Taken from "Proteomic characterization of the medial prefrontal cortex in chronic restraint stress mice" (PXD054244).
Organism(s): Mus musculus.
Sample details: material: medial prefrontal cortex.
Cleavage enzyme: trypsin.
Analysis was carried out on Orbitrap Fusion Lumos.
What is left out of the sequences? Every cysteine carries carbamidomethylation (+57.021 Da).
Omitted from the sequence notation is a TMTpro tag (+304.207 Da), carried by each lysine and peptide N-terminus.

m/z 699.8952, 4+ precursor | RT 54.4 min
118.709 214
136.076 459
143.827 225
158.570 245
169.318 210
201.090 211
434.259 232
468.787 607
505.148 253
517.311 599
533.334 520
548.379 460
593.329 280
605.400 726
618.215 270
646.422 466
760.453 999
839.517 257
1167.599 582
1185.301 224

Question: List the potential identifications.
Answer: EVINYEDIEALIGPPPHGPK
Match confidence: 99%
Other contenders: -

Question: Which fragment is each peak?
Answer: 548.379 y2 +PK, 605.400 y3 +G, 839.517 y5 +PH, 468.787 y6(2+) +P, 517.311 y7(2+) +P, 434.259 b1 +E, 533.334 b2 +V, 646.422 b3 +I, 760.453 b4 +N, 1167.599 b7 +YED, 201.090 internal-EA, 136.076 Y immonium

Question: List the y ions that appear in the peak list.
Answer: y2, y3, y5, y6 and y7.

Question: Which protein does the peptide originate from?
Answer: Mitochondrial inner membrane m-AAA protease component paraplegin (Spg7, Q3ULF4), residues 736 to 755.